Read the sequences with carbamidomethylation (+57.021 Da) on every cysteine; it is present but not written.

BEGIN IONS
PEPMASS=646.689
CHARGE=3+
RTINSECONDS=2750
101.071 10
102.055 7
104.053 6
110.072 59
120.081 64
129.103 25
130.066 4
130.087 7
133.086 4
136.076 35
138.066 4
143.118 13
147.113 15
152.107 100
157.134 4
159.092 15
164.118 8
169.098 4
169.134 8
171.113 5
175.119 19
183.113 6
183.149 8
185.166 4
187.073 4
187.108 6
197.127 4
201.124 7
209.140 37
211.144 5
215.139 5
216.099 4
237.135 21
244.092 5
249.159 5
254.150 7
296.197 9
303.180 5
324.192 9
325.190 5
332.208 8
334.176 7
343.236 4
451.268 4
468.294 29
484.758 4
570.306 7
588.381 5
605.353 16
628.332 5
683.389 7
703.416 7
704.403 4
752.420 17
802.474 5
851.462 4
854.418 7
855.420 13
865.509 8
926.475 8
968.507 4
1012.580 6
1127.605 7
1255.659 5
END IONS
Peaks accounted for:
120.081	imm F
110.072	imm H
209.140	a2
136.076	imm Y
468.294	y3
237.135	b2
175.119	y1
752.420	y5
605.353	y4
143.118	LG-CO internal
101.071	imm Q
926.475	b8
332.208	b3-H2O
865.509	y6
334.176	LGY internal
1127.605	y8
570.306	b5
683.389	b6
1012.580	y7
628.332	y9++
1255.659	y9
303.180	y4++
244.092	QD internal
171.113	LG internal
451.268	y3-NH3
216.099	QD-CO internal
851.462	y13++
Sequence: HVLGYLQDFLFHPK[Crotonyl]R
Assignment confidence: 0.90
Molecular formula: C94H136N24O21
Theoretical neutral mass: 1937.0312 Da
Matched intensity: 54%
Bonds covered: 10 of 14
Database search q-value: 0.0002
Protein match: ATP-binding protein Uup (uup, P43672)
Protein's organism: Escherichia coli

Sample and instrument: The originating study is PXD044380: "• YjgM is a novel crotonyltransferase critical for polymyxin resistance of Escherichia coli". The sample derives from Escherichia coli. Cleaved with trypsin. Spectra were recorded on Q Exactive using HCD fragmentation.